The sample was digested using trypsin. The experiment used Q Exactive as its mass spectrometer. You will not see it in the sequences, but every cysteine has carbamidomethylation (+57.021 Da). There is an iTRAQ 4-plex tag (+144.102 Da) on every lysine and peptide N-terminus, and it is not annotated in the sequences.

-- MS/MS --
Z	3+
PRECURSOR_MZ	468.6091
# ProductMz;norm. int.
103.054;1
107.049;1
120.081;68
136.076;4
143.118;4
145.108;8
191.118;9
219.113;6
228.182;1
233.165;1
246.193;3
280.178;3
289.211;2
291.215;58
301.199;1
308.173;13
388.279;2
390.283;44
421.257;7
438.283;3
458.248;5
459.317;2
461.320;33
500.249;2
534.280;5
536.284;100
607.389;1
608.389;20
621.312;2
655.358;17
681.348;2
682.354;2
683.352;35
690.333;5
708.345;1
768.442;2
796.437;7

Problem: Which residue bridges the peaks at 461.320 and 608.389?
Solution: The gap equals 147.069 and corresponds to phenylalanine (F), which has a residue mass of 147.068.

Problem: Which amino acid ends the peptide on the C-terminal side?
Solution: Lysine (K)

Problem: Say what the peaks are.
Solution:
- 291.215: y1 +K
- 390.283: y2 +V
- 461.320: y3 +A
- 608.389: y4 +F
- 308.173: b1 +Y
- 421.257: b2 +L
- 536.284: b3 +D
- 683.352: b4 +F
- 796.437: b5 +I
- 280.178: a1
- 655.358: a4
- 768.442: a5
- 191.118: internal FA-CO
- 219.113: internal FA
- 120.081: imm. F
- 136.076: imm. Y
- 145.108: cleaved tag

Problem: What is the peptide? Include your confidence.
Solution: YLDFIFAVK, probability 0.99